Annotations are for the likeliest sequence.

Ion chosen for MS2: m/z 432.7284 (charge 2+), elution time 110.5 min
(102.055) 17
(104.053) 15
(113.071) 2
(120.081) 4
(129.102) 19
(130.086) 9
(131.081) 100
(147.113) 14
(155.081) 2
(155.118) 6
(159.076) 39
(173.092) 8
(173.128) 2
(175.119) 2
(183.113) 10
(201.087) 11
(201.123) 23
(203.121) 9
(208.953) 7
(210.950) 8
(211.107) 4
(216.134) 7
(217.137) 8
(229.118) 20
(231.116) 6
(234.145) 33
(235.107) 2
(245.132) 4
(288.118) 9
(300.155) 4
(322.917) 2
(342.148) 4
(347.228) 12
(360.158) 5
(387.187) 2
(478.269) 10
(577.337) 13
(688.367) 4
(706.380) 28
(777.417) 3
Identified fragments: 147.113 y1 +K | 234.145 y2 +S | 347.228 y3 +L | 478.269 y4 +M | 577.337 y5 +V | 706.380 y6 +E | 777.417 y7 +A | 159.076 b2 +SA | 288.118 b3 +E | 387.187 b4 +V | 129.102 y1-H2O | 130.086 y1-NH3 | 216.134 y2-H2O | 688.367 y6-H2O | 131.081 a2 | 173.092 internal AE-CO | 173.128 internal LS-CO | 183.113 internal LS-H2O | 201.087 internal AE | 201.123 internal LS | 203.121 internal VM-CO | 211.107 internal EV-H2O | 217.137 internal ML-CO | 229.118 internal EV | 231.116 internal VM | 245.132 internal ML | 300.155 internal AEV | 342.148 internal EVM-H2O | 360.158 internal EVM | 102.055 immonium E | 104.053 immonium M
Peptide candidates:
#1 SAEVMLSK, probability 0.99
Theoretical neutral mass: 863.4423 Da
Explained intensity: 93%
Bonds covered: 7 of 7
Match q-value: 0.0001
Neutral mass: 863.442 Da
Residues whose order the peaks leave open: none

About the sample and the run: The sample derives from Brugia malayi. Worm lysis in SDS/DTT, FASP trypsin digestion, optional Fbs1-GYR N-glycopeptide enrichment, PNGase F deglycosylation in 18O water; nanoLC C18 (Aurora 25 cm) 180 min gradient, Q Exactive, top-10 stepped-energy HCD, technical triplicates. Recorded for this sample: material: whole worms; time: adult male; treatment: PNGase F deglycosylation in 18O water; extract: total tryptic peptides (no enrichment). Proteins were subjected to digestion with trypsin. Instrument for these spectra: Q Exactive.